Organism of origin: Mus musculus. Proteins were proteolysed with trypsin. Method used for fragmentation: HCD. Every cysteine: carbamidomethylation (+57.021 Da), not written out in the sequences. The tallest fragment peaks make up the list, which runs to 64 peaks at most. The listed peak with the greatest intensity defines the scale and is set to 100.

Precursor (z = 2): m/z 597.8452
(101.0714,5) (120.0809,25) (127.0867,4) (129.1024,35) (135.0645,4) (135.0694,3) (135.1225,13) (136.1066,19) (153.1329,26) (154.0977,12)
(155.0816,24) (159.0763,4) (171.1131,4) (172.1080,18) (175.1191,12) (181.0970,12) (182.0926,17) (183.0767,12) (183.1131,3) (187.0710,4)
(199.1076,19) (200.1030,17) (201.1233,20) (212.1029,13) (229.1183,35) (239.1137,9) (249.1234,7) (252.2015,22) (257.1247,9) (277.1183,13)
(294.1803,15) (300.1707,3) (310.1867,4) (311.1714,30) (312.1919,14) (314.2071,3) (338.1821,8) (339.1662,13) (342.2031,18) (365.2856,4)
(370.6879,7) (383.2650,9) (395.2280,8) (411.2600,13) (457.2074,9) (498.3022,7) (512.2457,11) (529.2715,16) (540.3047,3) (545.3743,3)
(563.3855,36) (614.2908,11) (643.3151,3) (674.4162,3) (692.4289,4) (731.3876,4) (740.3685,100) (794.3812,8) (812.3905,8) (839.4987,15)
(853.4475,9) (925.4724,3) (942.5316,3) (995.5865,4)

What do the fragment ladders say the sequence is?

A precursor at m/z 597.8452 with charge 2+ means a neutral mass of 1193.676 Da.

y series, reading in from the C-terminus, initial value water plus a proton (19.018):
y1 153.1329: +134.1151 = K(+6.02)
y2 252.2015: +99.0686 = V
y3 365.2856: +113.0841 = L/I
y5 563.3855: +198.0999 = tentatively P + T, order unknown
y6 692.4289: +129.0434 = E
y7 839.4987: +147.0698 = F
y? 995.5865: +156.0878 = tentatively R, or G + V, order unknown
From the last y ion to the intact peptide (MH+): 199.10 = tentatively A + Q, order unknown

We read the b series from the N-terminus, starting from a proton (1.007):
b2 200.1030: +199.0957 = tentatively A + Q, order unknown
b3 257.1247: +57.0217 = G

Joining the ladders at b 257.1247 and y 839.4987: 99.07 = V

So far the sequence reads <199.0957>GVFE<198.0999>LVK[Label:13C(6)], with masses in place of the unread parts. I and L are not distinguished.

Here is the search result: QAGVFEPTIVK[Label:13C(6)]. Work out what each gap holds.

- QA: calculated 199.096, observed 199.0957
- PT: calculated 198.100, observed 198.0999
The peptide's calculated mass is 1193.675 Da.

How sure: 99%
Annotation:
mz,ion
563.3855,y5+
153.1329,y1+
120.0809,immonium F
252.2015,y2+
136.1066,y1-NH3+
172.1080,a2+
200.1030,b2+
182.0926,b2-H2O+
839.4987,y7+
294.1803,int PTI-H2O
312.1919,int PTI
135.1225,y1-H2O+
339.1662,b4-NH3+
411.2600,int PTIV
183.0767,b2-NH3+
614.2908,b6-H2O+
257.1247,b3+
239.1137,b3-H2O+
812.3905,b8-H2O+
338.1821,b4-H2O+
498.3022,y9++
101.0714,a1+
692.4289,y6+
365.2856,y3+
995.5865,y9+
314.2071,int TIV
925.4724,b9-H2O+
674.4162,y6-H2O+
545.3743,y5-H2O+